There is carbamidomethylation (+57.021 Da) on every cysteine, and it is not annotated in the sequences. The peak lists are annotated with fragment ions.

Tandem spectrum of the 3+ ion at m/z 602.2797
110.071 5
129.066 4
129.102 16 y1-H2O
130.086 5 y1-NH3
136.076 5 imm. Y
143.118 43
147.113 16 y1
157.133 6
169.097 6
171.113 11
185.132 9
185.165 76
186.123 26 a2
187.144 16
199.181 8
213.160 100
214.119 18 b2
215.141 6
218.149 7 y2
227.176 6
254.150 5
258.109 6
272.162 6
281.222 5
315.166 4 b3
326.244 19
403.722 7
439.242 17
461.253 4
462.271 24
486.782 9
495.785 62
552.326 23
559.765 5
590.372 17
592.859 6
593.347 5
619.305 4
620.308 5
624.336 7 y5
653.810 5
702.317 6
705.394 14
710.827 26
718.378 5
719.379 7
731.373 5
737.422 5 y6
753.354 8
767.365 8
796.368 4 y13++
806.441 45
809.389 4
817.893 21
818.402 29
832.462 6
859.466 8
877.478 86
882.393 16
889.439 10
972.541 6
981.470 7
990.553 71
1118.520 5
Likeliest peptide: VNTEMMNTM(+15.99)IYDKAK - possible or VNTEMM(+15.99)NTMIYDKAK - unlikely or VNTEM(+15.99)MNTMIYDKAK - unlikely
The fragments leave the site open.
Neutral mass: 1803.817 Da
Probably mixed in: VLIATDKPFAK (2+), giving b2 213.16, b3 326.24, y4 462.27, y6 705.39, y7 806.44, y8 877.48

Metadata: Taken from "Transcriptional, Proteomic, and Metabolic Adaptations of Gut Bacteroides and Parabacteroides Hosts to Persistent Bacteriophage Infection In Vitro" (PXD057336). The protease used was trypsin. Acquired on Orbitrap Exploris 480 with HCD.